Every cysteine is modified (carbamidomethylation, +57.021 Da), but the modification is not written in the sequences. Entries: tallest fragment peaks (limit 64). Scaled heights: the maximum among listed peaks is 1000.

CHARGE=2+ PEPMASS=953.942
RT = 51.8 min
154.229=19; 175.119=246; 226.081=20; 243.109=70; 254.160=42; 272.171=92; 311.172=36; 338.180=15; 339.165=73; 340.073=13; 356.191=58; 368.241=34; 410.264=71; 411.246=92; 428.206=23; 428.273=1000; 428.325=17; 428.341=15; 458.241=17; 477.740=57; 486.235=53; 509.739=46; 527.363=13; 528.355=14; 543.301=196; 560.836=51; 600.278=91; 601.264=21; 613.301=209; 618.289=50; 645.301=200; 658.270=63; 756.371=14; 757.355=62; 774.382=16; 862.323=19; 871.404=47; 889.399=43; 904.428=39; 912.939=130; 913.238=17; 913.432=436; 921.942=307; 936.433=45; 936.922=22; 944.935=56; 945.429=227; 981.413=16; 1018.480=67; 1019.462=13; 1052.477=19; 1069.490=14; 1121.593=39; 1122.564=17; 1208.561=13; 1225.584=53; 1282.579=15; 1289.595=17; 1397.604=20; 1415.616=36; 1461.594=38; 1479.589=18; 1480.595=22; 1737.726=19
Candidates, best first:
- QNLFDGVDM[+15.9949]VNDDPRR - almost certain
Chemical formula: C78H123N25O29S; Calculated monoisotopic mass: 1905.8639 Da; Bond coverage: 8 of 15; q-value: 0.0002; Stretches of unproven order: Q1-N2, F4-D5, G6-V7, M9-D12, P14-R15
Interpreted peaks:
154.229=19 = unassigned; 175.119=246 = y1+; 226.081=20 = b2-NH3+; 243.109=70 = b2+; 254.160=42 = PR internal; 272.171=92 = unassigned; 311.172=36 = unassigned; 338.180=15 = b3-H2O+; 339.165=73 = b3-NH3+; 340.073=13 = unassigned; 356.191=58 = b3+; 368.241=34 = unassigned; 410.264=71 = y3-H2O+; 411.246=92 = y3-NH3+; 428.206=23 = unassigned; 428.273=1000 = y3+; 428.325=17 = unassigned; 428.341=15 = unassigned; 458.241=17 = unassigned; 477.740=57 = y8-CH4SO++; 486.235=53 = b4-NH3+; 509.739=46 = y8++; 527.363=13 = unassigned; 528.355=14 = unassigned; 543.301=196 = y4+; 560.836=51 = unassigned; 600.278=91 = b5-H2O+; 601.264=21 = b5-NH3+; 613.301=209 = y11-CH4SO++; 618.289=50 = b5+; 645.301=200 = y11++; 658.270=63 = unassigned; 756.371=14 = b7-H2O+; 757.355=62 = b7-NH3+; 774.382=16 = b7+; 862.323=19 = unassigned; 871.404=47 = b8-H2O+; 889.399=43 = b8+; 904.428=39 = unassigned; 912.939=130 = unassigned; 913.238=17 = unassigned; 913.432=436 = unassigned; 921.942=307 = prec-CH4SO++; 936.433=45 = unassigned; 936.922=22 = unassigned; 944.935=56 = prec-H2O++; 945.429=227 = prec-NH3++; 981.413=16 = unassigned; 1018.480=67 = y8+; 1019.462=13 = unassigned; 1052.477=19 = unassigned; 1069.490=14 = unassigned; 1121.593=39 = unassigned; 1122.564=17 = unassigned; 1208.561=13 = unassigned; 1225.584=53 = unassigned; 1282.579=15 = unassigned; 1289.595=17 = y11+; 1397.604=20 = unassigned; 1415.616=36 = b13-CH4SO+; 1461.594=38 = b13-H2O+; 1479.589=18 = b13+; 1480.595=22 = b13+ isotope; 1737.726=19 = unassigned

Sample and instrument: The material is from Drosophila melanogaster. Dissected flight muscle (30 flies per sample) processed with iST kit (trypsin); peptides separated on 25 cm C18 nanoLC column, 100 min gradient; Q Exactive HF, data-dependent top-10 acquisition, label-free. Experimental condition: material: flight muscle. Cleavage enzyme: trypsin. Measured on Q Exactive HF (HCD).